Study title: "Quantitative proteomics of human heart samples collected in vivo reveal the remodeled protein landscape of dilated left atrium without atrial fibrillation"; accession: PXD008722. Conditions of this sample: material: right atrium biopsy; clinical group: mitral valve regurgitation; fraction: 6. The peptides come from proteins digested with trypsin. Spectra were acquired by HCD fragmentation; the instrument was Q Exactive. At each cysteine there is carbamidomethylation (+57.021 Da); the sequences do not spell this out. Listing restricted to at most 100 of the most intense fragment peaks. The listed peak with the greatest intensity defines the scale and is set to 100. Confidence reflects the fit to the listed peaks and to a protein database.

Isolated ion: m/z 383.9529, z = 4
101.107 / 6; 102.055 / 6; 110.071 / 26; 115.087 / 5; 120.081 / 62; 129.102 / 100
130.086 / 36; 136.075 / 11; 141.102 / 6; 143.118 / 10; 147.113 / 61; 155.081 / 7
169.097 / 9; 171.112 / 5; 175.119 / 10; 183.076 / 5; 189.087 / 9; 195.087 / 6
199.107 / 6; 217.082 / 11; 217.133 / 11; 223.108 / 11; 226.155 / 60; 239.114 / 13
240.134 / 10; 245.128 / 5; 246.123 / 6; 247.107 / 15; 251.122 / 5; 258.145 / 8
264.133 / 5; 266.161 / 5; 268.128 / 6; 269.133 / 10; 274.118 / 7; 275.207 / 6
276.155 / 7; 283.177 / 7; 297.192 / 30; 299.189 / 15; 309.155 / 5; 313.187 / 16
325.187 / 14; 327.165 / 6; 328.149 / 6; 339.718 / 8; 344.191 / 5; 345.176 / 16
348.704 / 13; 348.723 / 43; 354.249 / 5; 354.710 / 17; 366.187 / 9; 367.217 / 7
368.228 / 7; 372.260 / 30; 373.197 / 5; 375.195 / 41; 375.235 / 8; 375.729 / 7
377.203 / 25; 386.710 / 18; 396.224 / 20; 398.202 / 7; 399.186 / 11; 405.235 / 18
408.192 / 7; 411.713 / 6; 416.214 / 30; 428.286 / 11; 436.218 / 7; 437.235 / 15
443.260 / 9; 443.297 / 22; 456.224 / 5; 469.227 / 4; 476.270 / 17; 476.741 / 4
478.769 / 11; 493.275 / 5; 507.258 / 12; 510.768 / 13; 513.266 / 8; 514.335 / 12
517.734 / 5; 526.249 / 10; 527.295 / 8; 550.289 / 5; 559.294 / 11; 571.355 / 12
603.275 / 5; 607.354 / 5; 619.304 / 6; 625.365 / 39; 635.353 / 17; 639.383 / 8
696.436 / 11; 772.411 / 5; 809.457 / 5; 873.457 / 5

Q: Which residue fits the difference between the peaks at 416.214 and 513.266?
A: The difference is 97.052, which corresponds to proline (P), residue mass 97.053.

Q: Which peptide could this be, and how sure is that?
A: KSEAPFTHKVNM(+15.99)K
Certainty: very high

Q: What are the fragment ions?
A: 147.113 -> y1 +K, 408.192 -> y3 +NM(+15.99), 507.258 -> y4 +V, 635.353 -> y5 +K, 772.411 -> y6 +H, 386.710 -> y6^2, 258.145 -> y6^3, 873.457 -> y7 +T, 437.235 -> y7^2, 510.768 -> y8^2 +F, 559.294 -> y9^2 +P, 373.197 -> y9^3, 345.176 -> b3 +KSE, 416.214 -> b4 +A, 513.266 -> b5 +P, 129.102 -> y1-18, 130.086 -> y1-17, 344.191 -> y3-64, 443.260 -> y4-64, 571.355 -> y5-64, 354.710 -> y6-64^2, 809.457 -> y7-64, 405.235 -> y7-64^2, 478.769 -> y8-64^2, 527.295 -> y9-64^2, 550.289 -> y9-18^2, 199.107 -> b2-17, 327.165 -> b3-18, 328.149 -> b3-17, 398.202 -> b4-18, 399.186 -> b4-17, 101.107 -> a1, 102.055 -> immonium E, 110.071 -> immonium H, 120.081 -> immonium F

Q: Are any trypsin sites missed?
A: After K1 and K9; 2 in total.

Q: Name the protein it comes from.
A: Nexilin (NEXN, Q0ZGT2), residues 502 to 514.

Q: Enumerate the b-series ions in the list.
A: b3, b4 and b5.

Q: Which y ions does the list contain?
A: y1, y3, y4, y5, y6, y7, y8 and y9.